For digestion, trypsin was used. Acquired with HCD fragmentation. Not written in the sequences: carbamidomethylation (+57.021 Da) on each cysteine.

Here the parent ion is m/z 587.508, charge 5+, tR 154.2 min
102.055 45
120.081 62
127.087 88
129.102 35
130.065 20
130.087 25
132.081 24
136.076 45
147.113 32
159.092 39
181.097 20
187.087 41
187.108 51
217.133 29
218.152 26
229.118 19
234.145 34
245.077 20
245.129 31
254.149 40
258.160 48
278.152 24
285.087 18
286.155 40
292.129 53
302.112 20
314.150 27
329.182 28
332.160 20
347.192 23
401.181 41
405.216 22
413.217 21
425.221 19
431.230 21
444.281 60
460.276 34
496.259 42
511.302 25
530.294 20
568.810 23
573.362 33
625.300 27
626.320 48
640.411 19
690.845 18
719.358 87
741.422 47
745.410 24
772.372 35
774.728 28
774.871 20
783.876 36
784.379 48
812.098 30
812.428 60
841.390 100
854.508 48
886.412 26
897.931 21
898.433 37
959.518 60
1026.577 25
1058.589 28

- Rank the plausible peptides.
  VWDVIGRSLIIDEGEDDLGRGGHPLSK [confident]

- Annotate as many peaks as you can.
  Imm-E (102.055); y1-H2O (129.102); y1-NH3 (130.087); y1 (147.113); Imm-W (159.092); y2 (234.145); a2 (258.160); b2 (286.155); b3 (401.181); b7-NH3++ (405.216); y4 (444.281); y10++ (511.302); y11++ (568.810); y12++ (626.320); y13++ (690.845); y14++ (719.358); y15-H2O++ (774.871); y15++ (783.876); y15++ isotope (784.379); y23+++ (812.098); y23+++ isotope (812.428); y16++ (841.390); y17++ (897.931); y17++ isotope (898.433); b9 (1026.577)

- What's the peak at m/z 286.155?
  Identity of m/z 286.155: b2 - the first 2 residues (VW), charge 1+.

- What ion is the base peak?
  The peak at m/z 841.390 comes from y16++, that is, the last 16 residues (DEGEDDLGRGGHPLSK), charge 2+.

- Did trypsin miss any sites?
  Count: 2. Location: after R7 and R20.